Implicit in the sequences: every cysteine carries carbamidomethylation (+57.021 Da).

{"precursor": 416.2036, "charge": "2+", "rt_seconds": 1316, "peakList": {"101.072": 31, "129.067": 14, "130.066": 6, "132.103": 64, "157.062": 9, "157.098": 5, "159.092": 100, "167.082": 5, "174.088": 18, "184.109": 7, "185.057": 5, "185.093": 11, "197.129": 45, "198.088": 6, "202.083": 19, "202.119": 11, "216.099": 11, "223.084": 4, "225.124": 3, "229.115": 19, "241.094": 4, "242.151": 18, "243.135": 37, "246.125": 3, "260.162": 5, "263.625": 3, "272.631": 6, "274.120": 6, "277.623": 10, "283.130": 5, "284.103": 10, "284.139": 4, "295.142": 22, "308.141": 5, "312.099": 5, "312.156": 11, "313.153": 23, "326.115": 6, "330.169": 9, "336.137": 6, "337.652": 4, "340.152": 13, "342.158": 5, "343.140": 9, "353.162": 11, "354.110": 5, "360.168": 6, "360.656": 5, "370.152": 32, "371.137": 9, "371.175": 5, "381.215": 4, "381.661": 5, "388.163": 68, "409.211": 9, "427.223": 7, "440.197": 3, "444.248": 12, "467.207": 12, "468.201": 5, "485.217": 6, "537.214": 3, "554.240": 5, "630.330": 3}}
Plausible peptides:
* NSWPSQI - 95%
Molecular formula: C37H54N10O12 | Calculated monoisotopic mass: 830.3923 Da | Precursor mass error: +0.5 ppm | Share of listed intensity explained: 69% | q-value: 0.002 | From protein: Chymotrypsin-like elastase family member 1 (CELA1, Q9UNI1) | Precursor neutral mass: 830.393 Da | Stretches of unproven order: N1-S2
Marked peaks: 132.103 -> y1 | 260.162 -> y2 | 444.248 -> y4 | 630.330 -> y5 | 202.083 -> b2 | 388.163 -> b3 | 485.217 -> b4 | 242.151 -> y2-H2O | 243.135 -> y2-NH3 | 330.169 -> y3-NH3 | 427.223 -> y4-NH3 | 185.057 -> b2-NH3 | 370.152 -> b3-H2O | 371.137 -> b3-NH3 | 467.207 -> b4-H2O | 554.240 -> b5-H2O | 174.088 -> a2 | 360.168 -> a3 | 157.098 -> internal PS-CO | 167.082 -> internal PS-H2O | 185.093 -> internal PS | 198.088 -> internal SQ-H2O | 216.099 -> internal SQ | 246.125 -> internal SW-CO | 274.120 -> internal SW | 284.139 -> internal WP | 295.142 -> internal PSQ-H2O | 313.153 -> internal PSQ | 353.162 -> internal SWP-H2O | 371.175 -> internal SWP | 101.072 -> imm Q | 159.092 -> imm W

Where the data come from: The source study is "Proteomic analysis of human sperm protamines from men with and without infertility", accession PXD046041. Sample origin: Homo sapiens. The study assesses protamine isoforms and post-translational modifications in human sperm to find how they differ in infertile men with reduced sperm motility or low sperm count. Sperm from fertile normozoospermic men, infertile asthenozoospermic men and infertile oligoasthenoteratozoospermic men were analysed by top-down and bottom-up LC-MS. These bottom-up runs digest gel-isolated protamine bands with trypsin, chymotrypsin or elastase. Conditions of this sample: material: sperm; extract: acid-extracted protamines, gel bands of protamine 1 and 2. Protein digestion was performed with trypsin. The mass spectrometer used for acquisition was Orbitrap Fusion Lumos.